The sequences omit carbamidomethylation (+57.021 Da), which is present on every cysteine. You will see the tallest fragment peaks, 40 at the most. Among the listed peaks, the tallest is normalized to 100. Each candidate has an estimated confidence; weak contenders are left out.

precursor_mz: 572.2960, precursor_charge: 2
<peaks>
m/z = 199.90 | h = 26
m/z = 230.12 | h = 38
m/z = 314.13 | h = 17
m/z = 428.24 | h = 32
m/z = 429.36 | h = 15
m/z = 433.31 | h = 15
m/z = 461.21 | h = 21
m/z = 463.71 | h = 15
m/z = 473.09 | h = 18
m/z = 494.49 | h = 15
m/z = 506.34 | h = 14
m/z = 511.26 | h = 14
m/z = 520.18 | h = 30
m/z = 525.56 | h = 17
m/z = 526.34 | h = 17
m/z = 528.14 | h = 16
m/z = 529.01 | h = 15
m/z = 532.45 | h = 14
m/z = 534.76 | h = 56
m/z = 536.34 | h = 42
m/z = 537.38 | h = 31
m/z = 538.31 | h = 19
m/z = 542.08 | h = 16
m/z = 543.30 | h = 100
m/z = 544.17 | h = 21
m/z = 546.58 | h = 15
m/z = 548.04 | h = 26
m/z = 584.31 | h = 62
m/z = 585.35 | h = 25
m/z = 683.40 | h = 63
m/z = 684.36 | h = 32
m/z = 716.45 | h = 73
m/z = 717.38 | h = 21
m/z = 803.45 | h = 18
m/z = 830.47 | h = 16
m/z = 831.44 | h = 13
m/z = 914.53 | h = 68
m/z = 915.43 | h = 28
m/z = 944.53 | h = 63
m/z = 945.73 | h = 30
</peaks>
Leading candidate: AKNFVLS(ph)ALT
ID confidence: 65%
Could also be: AKNFVLSALT(ph), probability 30%
The doubt is over which residue is modified.
Fragment annotation (first sequence): y5+ at 584.31, y6+ at 683.40, y7+ at 830.47, y8+ at 944.53, b2+ at 199.90, b3+ at 314.13, b4+ at 461.21, b5-NH3+ at 543.30, a4+ at 433.31, b5-NH3+ isotope at 544.17, y6+ isotope at 684.36

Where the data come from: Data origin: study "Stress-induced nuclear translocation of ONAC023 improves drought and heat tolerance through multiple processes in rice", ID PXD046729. Derived from Oryza sativa. Sample details: strain: Zhonghua 11 (japonica); material: seedlings; extract: anti-FLAG immunoprecipitation, in-gel trypsin digest. Note that the instrument was LTQ Orbitrap Velos. Expect fragment mass errors of up to 0.5 m/z.